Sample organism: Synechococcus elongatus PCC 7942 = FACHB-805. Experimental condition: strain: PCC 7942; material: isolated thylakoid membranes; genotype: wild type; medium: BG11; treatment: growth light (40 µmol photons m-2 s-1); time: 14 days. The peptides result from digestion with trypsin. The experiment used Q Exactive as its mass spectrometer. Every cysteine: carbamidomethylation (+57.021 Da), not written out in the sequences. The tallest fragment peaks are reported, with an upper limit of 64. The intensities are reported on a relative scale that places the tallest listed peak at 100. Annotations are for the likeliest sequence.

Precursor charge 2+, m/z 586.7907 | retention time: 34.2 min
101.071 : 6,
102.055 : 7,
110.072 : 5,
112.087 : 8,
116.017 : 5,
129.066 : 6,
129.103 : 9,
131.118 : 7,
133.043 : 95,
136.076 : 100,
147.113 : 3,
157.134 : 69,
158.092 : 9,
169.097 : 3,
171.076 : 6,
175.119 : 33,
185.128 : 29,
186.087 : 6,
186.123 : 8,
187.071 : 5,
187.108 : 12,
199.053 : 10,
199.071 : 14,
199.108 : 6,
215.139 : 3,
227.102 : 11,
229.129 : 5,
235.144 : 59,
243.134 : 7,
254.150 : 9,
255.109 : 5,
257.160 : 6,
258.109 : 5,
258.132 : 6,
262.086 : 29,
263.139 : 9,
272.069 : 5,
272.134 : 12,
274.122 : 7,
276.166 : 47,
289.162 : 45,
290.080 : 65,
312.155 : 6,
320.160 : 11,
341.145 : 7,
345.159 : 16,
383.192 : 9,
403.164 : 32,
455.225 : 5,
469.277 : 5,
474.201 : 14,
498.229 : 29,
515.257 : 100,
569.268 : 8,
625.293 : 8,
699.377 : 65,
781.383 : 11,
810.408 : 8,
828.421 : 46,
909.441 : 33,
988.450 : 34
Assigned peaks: 175.119 [y1 +R]; 289.162 [y2 +N]; 515.257 [y4 +PE]; 699.377 [y6 +LA]; 828.421 [y7 +E]; 988.450 [y8 +C]; 185.128 [b2 +AL]; 345.159 [b3 +C]; 474.201 [b4 +E]; 158.092 [y1-NH3]; 272.134 [y2-NH3]; 498.229 [y4-NH3]; 810.408 [y7-H2O]; 157.134 [a2]; 169.097 [int. AP]; 199.108 [int. PE-CO]; 215.139 [int. EL-CO]; 227.102 [int. PE]; 243.134 [int. EL]; 262.086 [int. CE-CO]; 272.069 [int. CE-H2O]; 274.122 [int. LC]; 290.080 [int. CE]; 341.145 [int. PEN]; 403.164 [int. LCE]; 102.055 [immonium E]; 112.087 [immonium R-NH3]; 133.043 [immonium C(cam)]
Top candidate: ALCELAPENR
Match probability: 99%
Chemical formula: C48H81N15O17S
Mass error: +1.1 ppm
Explained intensity: 64%
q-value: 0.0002
Source protein: Small ribosomal subunit protein uS9 (rpsI, Q31L34)